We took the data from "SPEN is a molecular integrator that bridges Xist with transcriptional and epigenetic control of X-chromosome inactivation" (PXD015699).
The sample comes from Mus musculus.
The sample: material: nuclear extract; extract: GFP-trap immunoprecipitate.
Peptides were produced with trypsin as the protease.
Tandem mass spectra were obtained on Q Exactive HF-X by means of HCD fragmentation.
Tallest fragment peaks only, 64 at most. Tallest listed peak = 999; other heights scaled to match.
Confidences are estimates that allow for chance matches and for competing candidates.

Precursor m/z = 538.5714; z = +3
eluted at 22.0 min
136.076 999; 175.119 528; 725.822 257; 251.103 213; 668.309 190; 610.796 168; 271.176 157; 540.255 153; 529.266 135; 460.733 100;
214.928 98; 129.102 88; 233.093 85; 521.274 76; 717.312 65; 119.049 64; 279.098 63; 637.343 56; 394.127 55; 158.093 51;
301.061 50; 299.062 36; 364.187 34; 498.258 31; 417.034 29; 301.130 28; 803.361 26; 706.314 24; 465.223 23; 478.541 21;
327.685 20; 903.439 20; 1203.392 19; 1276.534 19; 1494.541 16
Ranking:
1. YDDYHHERWHR: 99%
Modifications: none
Formula: C72H92N24O20
Theoretical neutral mass: 1612.6920 Da
Explained intensity: 73%
Backbone bonds with an ion: 8 of 10
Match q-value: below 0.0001
Protein match: Splicing factor 1 (Sf1, F6SRV1)
Protein positions: 132-142
Species: Mus musculus
Measured neutral mass: 1612.692 Da
Stretches of unproven order: H6-E7, W9-H10
Assigned peaks:
136.076	immonium Y
158.093	y1-17
175.119	y1
251.103	a2
279.098	b2
301.130	int. YH
327.685	y4^2
394.127	b3
460.733	y6^2
498.258	y3
529.266	y7^2
610.796	y8^2
668.309	y9^2
717.312	y10-17^2
725.822	y10^2
903.439	y6-17